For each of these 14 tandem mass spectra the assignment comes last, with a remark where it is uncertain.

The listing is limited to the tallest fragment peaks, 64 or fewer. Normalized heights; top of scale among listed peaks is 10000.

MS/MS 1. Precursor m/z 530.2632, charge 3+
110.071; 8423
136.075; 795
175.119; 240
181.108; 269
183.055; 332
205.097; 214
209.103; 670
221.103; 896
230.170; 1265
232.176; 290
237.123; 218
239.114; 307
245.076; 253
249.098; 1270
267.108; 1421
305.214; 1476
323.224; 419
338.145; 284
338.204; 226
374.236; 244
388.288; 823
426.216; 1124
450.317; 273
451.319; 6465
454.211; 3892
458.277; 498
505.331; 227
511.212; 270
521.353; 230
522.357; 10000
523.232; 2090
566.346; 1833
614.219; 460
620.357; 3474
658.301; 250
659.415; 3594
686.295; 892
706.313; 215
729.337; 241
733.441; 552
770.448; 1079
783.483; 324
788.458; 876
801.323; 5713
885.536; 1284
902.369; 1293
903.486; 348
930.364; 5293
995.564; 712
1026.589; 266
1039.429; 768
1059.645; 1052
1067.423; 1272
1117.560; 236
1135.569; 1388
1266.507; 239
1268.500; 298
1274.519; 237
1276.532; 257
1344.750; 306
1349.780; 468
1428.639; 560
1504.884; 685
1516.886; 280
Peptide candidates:
- [+304.2071]-C[+45.9877]S[-18.0106]YDEHAK[+304.2071] 40%
Assignments: 110.071 is Imm-H; 136.075 is Imm-Y; 181.108 is int HA-CO; 209.103 is int HA; 239.114 is int EH-CO; 245.076 is int DE; 249.098 is int EH-H2O; 267.108 is int EH; 305.214 is tag ion; 338.145 is int EHA; 426.216 is a1; 451.319 is y1; 454.211 is b1; 505.331 is y2-NH3; 522.357 is y2; 523.232 is b2; 658.301 is a3; 659.415 is y3; 686.295 is b3; 770.448 is y4-H2O; 788.458 is y4; 801.323 is b4; 902.369 is a5; 903.486 is y5; 930.364 is b5; 1039.429 is a6; 1067.423 is b6; 1117.560 is y7-H2O; 1135.569 is y7

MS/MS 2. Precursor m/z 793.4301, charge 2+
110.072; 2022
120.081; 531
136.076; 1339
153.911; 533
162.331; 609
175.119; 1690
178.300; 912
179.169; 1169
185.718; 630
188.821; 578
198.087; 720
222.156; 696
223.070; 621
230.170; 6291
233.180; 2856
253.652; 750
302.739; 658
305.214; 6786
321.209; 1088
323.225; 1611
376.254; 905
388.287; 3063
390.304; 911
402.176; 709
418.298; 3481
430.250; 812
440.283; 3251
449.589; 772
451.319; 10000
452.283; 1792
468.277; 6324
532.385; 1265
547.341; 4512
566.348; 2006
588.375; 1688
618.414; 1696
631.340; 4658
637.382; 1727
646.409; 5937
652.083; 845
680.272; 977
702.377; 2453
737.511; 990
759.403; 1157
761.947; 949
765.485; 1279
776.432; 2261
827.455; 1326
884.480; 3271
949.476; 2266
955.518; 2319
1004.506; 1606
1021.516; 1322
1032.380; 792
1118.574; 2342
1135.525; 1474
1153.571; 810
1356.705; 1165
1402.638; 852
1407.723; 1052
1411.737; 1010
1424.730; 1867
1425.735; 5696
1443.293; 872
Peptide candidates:
- (tmtpro)-YYAGW(kyn)ADK(tmtpro) 90%
Calculated monoisotopic mass: 1584.8433 Da
Assignments: 136.076 is Imm-Y; 305.214 is tag ion; 440.283 is a1; 451.319 is y1; 468.277 is b1; 566.348 is y2; 631.340 is b2; 637.382 is y3; 702.377 is b3; 759.403 is b4; 827.455 is y4; 884.480 is y5; 949.476 is b5; 955.518 is y6; 1118.574 is y7; 1135.525 is b7

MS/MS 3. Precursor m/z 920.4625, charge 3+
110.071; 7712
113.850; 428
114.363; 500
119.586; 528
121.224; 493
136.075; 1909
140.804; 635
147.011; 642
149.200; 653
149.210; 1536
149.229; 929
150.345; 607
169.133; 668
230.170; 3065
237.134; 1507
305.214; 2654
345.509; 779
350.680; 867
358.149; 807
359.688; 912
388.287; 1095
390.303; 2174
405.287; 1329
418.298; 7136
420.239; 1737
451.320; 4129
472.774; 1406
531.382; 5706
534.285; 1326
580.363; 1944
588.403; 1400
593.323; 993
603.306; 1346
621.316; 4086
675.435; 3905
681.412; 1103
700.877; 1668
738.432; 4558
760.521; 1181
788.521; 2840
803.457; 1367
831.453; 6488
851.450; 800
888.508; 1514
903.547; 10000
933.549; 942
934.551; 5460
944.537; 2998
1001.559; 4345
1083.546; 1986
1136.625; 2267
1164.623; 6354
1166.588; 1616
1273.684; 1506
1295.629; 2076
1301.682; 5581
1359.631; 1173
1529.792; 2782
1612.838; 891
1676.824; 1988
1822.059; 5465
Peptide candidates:
- [+304.2071]-N[+0.9840]GGSPIIGYHVEM[+15.9949]C[+45.9877]PVGTEK[+304.2071] 90%
Assignments: 110.071 is Imm-H; 136.075 is Imm-Y; 237.134 is int HV; 305.214 is tag ion; 358.149 is int GYH; 420.239 is b1; 451.320 is y1; 534.285 is b3; 580.363 is y2; 593.323 is a4; 603.306 is b4-H2O; 621.316 is b4; 681.412 is y3; 700.877 is b11++; 738.432 is y4; 803.457 is a6; 831.453 is b6; 934.551 is y6; 944.537 is b7; 1001.559 is b8; 1083.546 is y7; 1136.625 is a9; 1164.623 is b9; 1166.588 is y8-CH4SO; 1273.684 is a10; 1295.629 is y9-CH4SO; 1301.682 is b10; 1359.631 is y9; 1529.792 is b12; 1612.838 is b13-CH4SO; 1676.824 is b13

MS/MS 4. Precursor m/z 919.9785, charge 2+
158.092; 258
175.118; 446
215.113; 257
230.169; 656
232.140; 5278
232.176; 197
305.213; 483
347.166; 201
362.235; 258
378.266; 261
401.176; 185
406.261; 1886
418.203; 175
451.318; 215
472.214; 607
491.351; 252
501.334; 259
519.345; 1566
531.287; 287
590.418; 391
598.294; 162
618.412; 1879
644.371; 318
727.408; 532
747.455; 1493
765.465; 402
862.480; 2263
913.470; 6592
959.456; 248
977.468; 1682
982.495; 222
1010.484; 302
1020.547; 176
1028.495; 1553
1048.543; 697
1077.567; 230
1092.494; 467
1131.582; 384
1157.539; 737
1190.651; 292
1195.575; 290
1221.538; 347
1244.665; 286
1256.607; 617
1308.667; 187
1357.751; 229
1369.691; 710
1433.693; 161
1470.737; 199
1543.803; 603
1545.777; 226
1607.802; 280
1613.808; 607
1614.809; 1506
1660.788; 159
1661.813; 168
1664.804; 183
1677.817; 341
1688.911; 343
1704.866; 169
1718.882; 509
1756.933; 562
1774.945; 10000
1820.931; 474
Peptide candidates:
- (tmtpro)-TLVEN(deam)GEM(ox)ILADGR 99%
Calculated monoisotopic mass: 1837.9416 Da
Assignments: 158.092 is y1-NH3; 175.118 is y1; 215.113 is y2-NH3; 232.140 is y2; 305.213 is tag ion; 347.166 is y3; 378.266 is a1; 401.176 is y4-NH3; 406.261 is b1; 418.203 is y4; 491.351 is a2; 501.334 is b2-H2O; 519.345 is b2; 531.287 is y5; 590.418 is a3; 618.412 is b3; 644.371 is y6; 727.408 is y7-CH4SO; 747.455 is b4; 862.480 is b5; 913.470 is y9-CH4SO; 959.456 is y9-H2O; 977.468 is y9; 1020.547 is a7; 1028.495 is y10-CH4SO; 1048.543 is b7; 1092.494 is y10; 1131.582 is b8-CH4SO; 1157.539 is y11-CH4SO; 1195.575 is b8; 1221.538 is y11; 1244.665 is b9-CH4SO; 1256.607 is y12-CH4SO; 1308.667 is b9; 1357.751 is b10-CH4SO; 1369.691 is y13-CH4SO; 1433.693 is y13; 1543.803 is b12-CH4SO; 1607.802 is b12

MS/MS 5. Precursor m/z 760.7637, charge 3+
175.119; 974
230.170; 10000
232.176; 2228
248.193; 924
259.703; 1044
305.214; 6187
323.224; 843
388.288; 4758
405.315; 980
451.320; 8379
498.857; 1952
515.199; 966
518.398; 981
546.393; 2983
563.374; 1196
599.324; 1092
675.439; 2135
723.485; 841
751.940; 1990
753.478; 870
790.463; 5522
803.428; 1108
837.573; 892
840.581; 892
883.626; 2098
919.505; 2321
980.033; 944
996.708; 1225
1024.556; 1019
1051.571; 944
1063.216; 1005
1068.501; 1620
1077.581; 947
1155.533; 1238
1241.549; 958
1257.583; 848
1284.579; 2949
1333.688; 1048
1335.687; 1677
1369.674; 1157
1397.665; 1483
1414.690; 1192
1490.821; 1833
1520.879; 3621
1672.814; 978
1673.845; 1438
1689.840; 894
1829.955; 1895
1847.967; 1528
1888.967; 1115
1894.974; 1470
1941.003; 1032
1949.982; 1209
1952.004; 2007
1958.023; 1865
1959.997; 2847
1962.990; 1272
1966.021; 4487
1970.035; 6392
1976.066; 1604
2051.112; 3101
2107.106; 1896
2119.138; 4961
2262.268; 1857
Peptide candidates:
- K[+304.2071]LEDEC[+45.9877]SELK[+304.2071]K[+304.2071] 80%
- [+304.2071]-KLEDEC[+45.9877]SELK[+304.2071]K[+304.2071] 10%
Assignments (best match): 305.214 is tag ion; 405.315 is a1; 451.320 is y1; 498.857 is y3++; 518.398 is a2; 546.393 is b2; 563.374 is y4++; 675.439 is b3; 790.463 is b4; 803.428 is y8++; 883.626 is y2; 919.505 is b5; 996.708 is y3; 1068.501 is b6; 1155.533 is b7; 1284.579 is b8; 1369.674 is a9; 1397.665 is b9; 1490.821 is y7; 1829.955 is b10; 1847.967 is y10

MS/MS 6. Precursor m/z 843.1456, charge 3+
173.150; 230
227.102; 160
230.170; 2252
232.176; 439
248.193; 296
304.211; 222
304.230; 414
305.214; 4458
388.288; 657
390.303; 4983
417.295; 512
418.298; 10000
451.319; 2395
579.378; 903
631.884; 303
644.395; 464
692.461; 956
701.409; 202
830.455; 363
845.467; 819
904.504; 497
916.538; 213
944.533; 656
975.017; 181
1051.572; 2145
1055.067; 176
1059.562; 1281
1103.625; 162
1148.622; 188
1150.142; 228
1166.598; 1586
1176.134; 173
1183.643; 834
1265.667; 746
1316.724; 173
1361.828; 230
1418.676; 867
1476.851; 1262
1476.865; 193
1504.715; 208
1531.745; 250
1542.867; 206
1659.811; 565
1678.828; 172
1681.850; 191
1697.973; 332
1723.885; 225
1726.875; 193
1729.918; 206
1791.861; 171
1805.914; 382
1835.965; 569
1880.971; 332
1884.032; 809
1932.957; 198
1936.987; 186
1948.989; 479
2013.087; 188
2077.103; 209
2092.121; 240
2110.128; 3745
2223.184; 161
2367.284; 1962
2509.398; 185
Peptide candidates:
- (tmtpro)-IPEGEK(tmtpro)VDFD(-h2o)DIQK(tmtpro) 45%
- (tmtpro)-IPEGEK(tmtpro)VDFDD(-h2o)IQK(tmtpro) 45%
Assignments (best match): 227.102 is int PE; 305.214 is tag ion; 390.303 is a1; 418.298 is b1; 451.319 is y1; 579.378 is y2; 631.884 is b6++; 644.395 is b3; 692.461 is y3; 701.409 is b4; 830.455 is b5; 845.467 is int PEGEK(tmtpro); 904.504 is y5; 944.533 is int PEGEK(tmtpro)V; 1051.572 is y6; 1166.598 is y7; 1265.667 is y8; 1361.828 is b7; 1476.851 is b8; 1697.973 is y9; 1835.965 is b11; 1884.032 is y11; 2013.087 is y12; 2077.103 is b13; 2092.121 is y13-H2O; 2110.128 is y13

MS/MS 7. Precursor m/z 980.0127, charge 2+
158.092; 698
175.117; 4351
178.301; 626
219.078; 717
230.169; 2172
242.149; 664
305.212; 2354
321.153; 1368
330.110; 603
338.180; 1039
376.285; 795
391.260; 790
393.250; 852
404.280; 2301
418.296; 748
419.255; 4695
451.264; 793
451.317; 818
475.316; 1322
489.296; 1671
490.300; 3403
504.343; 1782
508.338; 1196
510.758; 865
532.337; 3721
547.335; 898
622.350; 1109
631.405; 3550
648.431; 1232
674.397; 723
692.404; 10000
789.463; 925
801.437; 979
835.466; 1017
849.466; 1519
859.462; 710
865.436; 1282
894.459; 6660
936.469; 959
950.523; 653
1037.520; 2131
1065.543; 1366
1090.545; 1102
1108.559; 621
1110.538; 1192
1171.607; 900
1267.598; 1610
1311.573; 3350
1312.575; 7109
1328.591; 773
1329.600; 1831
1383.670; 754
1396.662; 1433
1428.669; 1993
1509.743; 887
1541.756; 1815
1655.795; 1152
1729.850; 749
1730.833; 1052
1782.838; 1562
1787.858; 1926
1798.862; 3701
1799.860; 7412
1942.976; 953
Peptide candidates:
- (tmtpro)-NLVW(diox)TDSDQLLYR 90%
Calculated monoisotopic mass: 1958.0070 Da
Assignments: 158.092 is y1-NH3; 175.117 is y1; 242.149 is int QL; 305.212 is tag ion; 321.153 is y2-NH3; 338.180 is y2; 391.260 is a1; 419.255 is b1; 451.264 is y3; 504.343 is a2; 532.337 is b2; 631.405 is b3; 692.404 is y5; 849.466 is b4; 894.459 is y7; 950.523 is b5; 1065.543 is b6; 1110.538 is y9; 1267.598 is b8; 1311.573 is y10-NH3; 1328.591 is y10

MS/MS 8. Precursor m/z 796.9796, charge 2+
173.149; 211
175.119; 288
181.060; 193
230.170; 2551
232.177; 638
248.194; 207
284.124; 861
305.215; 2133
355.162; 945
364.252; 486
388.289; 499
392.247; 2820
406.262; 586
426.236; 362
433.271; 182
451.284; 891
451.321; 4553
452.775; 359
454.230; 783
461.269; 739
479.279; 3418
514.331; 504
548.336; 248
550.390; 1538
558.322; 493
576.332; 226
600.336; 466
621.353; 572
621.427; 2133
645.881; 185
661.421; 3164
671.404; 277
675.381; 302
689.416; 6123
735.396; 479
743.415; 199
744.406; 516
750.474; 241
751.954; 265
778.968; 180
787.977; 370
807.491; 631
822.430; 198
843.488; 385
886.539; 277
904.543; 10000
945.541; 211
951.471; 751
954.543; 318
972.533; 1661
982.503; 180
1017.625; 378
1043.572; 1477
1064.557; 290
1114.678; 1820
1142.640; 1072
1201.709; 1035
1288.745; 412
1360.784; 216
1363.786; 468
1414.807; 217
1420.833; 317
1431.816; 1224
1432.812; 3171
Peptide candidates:
- (tmtpro)-SSPLPGEAVK(tmtpro) 99%
Calculated monoisotopic mass: 1591.9431 Da
Assignments: 284.124 is int PGE; 305.215 is tag ion; 355.162 is int PGEA; 364.252 is a1; 392.247 is b1; 451.284 is a2; 451.321 is y1; 452.775 is y6++; 454.230 is int PGEAV; 461.269 is b2-H2O; 479.279 is b2; 548.336 is a3; 550.390 is y2; 558.322 is b3-H2O; 576.332 is b3; 621.427 is y3; 661.421 is a4; 671.404 is b4-H2O; 689.416 is b4; 750.474 is y4; 787.977 is precursor-H2O++; 807.491 is y5; 843.488 is b6; 886.539 is y6-H2O; 904.543 is y6; 972.533 is b7; 1017.625 is y7; 1043.572 is b8; 1114.678 is y8; 1142.640 is b9; 1201.709 is y9

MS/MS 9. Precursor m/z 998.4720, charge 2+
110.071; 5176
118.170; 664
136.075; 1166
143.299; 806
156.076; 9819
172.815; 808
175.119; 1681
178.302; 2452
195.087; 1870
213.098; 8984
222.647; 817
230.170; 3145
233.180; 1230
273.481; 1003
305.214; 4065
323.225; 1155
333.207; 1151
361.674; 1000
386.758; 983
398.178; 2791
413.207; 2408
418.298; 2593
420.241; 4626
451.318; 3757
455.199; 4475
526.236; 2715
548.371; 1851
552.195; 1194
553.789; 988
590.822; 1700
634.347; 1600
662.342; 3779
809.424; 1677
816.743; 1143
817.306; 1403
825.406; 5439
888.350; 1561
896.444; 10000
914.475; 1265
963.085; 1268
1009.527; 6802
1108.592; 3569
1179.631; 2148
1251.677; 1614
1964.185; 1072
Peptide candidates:
- [+304.2071]-DGGQYALVAAC[+45.9877]AAGGQGH 90%
Assignments: 110.071 is Imm-H; 136.075 is Imm-Y; 156.076 is y1; 195.087 is y2-H2O; 213.098 is y2; 305.214 is tag ion; 398.178 is y4; 420.241 is b1; 455.199 is y5; 526.236 is y6; 634.347 is a4; 662.342 is b4; 817.306 is y9; 825.406 is b5; 888.350 is y10; 896.444 is b6; 1009.527 is b7; 1108.592 is b8; 1179.631 is b9

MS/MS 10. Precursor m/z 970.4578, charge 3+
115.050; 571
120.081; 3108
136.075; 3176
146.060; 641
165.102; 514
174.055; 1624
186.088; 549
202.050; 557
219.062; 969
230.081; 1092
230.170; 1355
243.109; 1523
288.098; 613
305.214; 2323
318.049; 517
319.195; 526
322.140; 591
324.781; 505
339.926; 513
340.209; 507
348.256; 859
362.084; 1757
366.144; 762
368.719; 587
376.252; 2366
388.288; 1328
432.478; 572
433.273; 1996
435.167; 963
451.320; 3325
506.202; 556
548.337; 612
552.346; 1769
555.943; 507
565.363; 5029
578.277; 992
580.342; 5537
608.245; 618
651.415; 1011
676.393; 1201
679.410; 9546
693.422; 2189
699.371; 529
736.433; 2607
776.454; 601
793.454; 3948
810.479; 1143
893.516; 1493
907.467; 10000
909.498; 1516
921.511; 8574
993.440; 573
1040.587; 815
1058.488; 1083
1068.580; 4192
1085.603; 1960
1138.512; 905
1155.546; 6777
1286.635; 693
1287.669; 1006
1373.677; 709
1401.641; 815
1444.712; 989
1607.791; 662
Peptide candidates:
- [+304.2071]-AGFVGGQFW[+31.9898]SAYM[+15.9949]PC[+45.9877]DTQNK[+304.2071] 40%
Assignments: 115.050 is int GG; 120.081 is Imm-F; 136.075 is Imm-Y; 186.088 is int GQ; 243.109 is int QN; 305.214 is tag ion; 322.140 is int SAY; 348.256 is a1; 362.084 is int PC[+45.9877]D; 366.144 is int FW[+31.9898]; 376.252 is b1; 433.273 is b2; 451.320 is y1; 548.337 is y2-NH3; 552.346 is a3; 565.363 is y2; 578.277 is y7++; 580.342 is b3; 651.415 is a4; 676.393 is y3-NH3; 679.410 is b4; 693.422 is y3; 736.433 is b5; 776.454 is y4-H2O; 793.454 is b6; 893.516 is a7; 909.498 is y5; 921.511 is b7; 1040.587 is a8; 1058.488 is y6; 1068.580 is b8; 1138.512 is y7-NH3; 1155.546 is y7; 1373.677 is b10; 1401.641 is y9-CH4SO; 1444.712 is b11; 1607.791 is b12

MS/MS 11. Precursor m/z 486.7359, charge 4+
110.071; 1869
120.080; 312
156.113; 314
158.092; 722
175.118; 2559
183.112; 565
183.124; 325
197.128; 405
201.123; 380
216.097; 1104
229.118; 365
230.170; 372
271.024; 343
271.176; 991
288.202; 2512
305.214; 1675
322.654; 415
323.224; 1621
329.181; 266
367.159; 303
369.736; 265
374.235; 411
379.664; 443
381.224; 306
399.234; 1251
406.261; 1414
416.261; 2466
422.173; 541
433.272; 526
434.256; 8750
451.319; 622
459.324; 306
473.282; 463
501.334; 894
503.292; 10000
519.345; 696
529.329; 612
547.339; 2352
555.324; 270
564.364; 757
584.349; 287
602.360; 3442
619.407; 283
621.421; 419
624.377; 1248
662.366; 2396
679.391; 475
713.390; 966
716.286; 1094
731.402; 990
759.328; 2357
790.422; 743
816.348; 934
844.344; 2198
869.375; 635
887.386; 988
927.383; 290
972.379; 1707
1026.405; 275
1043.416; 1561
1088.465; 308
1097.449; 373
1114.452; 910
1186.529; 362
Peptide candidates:
- (tmtpro)-EIDQEAAVEVSQLR plus an iron(III) ion in place of three protons (+52.911 Da), site not determined 90%
Assignments: 158.092 is y1-NH3; 175.118 is y1; 201.123 is int ID-CO; 216.097 is int SQ; 229.118 is int ID; 271.176 is y2-NH3; 288.202 is y2; 305.214 is tag ion; 329.181 is int SQL; 399.234 is y3-NH3; 406.261 is a1; 416.261 is y3; 434.256 is b1; 503.292 is y4; 519.345 is a2; 529.329 is b2-H2O; 547.339 is b2; 584.349 is y5-H2O; 602.360 is y5; 662.366 is b3; 713.390 is y6-H2O; 731.402 is y6; 790.422 is b4; 972.379 is b5; 1043.416 is b6; 1114.452 is b7

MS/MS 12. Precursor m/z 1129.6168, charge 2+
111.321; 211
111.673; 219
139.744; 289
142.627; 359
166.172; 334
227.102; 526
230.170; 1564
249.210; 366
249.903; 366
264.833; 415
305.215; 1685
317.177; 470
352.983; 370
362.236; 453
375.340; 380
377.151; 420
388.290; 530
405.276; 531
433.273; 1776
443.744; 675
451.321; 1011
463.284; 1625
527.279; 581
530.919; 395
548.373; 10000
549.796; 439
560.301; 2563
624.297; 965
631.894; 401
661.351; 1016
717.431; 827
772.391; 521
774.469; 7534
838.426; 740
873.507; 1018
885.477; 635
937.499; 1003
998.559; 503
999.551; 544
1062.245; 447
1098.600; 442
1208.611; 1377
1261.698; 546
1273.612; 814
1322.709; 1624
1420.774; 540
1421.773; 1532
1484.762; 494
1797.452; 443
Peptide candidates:
- (tmtpro)-GM(ox)N(deam)TLVGYDLVPEPK(tmtpro) 99%
Calculated monoisotopic mass: 2257.2161 Da
Assignments: 227.102 is int PE; 305.215 is tag ion; 362.236 is b1; 451.321 is y1; 548.373 is y2; 560.301 is b3-CH4SO; 624.297 is b3; 661.351 is b4-CH4SO; 774.469 is y4; 838.426 is b5; 937.499 is b6; 1208.611 is b9-CH4SO; 1420.774 is b11-CH4SO; 1484.762 is b11

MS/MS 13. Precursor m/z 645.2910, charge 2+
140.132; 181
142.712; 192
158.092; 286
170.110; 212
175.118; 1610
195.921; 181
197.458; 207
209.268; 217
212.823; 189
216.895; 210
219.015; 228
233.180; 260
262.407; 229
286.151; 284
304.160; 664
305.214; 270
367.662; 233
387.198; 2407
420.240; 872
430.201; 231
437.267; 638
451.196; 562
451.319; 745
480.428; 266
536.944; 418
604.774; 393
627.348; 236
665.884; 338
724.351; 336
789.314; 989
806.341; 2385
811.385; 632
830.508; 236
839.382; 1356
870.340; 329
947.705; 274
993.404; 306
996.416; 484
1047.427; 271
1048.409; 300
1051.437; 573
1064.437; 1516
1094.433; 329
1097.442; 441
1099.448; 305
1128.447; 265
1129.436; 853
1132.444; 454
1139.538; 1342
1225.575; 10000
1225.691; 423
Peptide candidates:
- (tmtpro)-DW(kyn)NDM(ox)ER 90%
Calculated monoisotopic mass: 1288.5679 Da
Assignments: 158.092 is y1-NH3; 175.118 is y1; 286.151 is y2-H2O; 304.160 is y2; 305.214 is tag ion; 387.198 is y3-CH4SO; 420.240 is b1; 451.196 is y3; 724.351 is b3; 806.341 is y6-CH4SO; 811.385 is a4; 839.382 is b4; 870.340 is y6; 1097.442 is b6-H2O

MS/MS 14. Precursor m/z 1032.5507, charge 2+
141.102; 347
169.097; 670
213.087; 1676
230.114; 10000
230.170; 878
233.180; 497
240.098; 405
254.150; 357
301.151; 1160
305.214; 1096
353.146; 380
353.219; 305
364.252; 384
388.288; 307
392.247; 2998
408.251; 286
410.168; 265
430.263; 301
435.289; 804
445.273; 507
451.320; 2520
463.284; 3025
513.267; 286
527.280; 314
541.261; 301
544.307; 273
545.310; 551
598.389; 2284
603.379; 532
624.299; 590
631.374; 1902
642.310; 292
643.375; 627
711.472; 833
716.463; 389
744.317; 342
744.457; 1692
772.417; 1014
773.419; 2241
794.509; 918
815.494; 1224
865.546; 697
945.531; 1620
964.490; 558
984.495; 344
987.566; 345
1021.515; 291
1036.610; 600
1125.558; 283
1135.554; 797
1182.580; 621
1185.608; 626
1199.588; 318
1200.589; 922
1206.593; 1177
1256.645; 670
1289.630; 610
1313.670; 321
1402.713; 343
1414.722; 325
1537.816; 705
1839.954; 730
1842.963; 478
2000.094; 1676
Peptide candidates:
- [+304.2071]-SAPALAC[+45.9877]GNAM[+15.9949]IFK[+304.2071] 90%
Assignments: 305.214 is tag ion; 353.219 is int APAL; 364.252 is a1; 392.247 is b1; 435.289 is a2; 445.273 is b2-H2O; 451.320 is y1; 463.284 is b2; 598.389 is y2; 603.379 is a4; 631.374 is b4; 711.472 is y3; 716.463 is a5; 744.457 is b5; 794.509 is y4-CH4SO; 815.494 is b6; 865.546 is y5-CH4SO; 964.490 is b7; 1021.515 is b8; 1036.610 is y7-CH4SO; 1135.554 is b9; 1185.608 is y8-CH4SO; 1206.593 is b10; 1256.645 is y9-CH4SO; 1289.630 is b11-CH4SO; 1402.713 is b12-CH4SO; 1537.816 is y12-CH4SO

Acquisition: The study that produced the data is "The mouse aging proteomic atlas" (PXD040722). Sample origin: Mus musculus. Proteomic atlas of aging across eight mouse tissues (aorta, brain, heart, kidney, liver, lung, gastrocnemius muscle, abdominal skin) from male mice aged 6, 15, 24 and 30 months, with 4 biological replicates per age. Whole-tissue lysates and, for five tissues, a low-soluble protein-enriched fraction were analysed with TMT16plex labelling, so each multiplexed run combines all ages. The digestion used trypsin. Spectra from Orbitrap Fusion Lumos.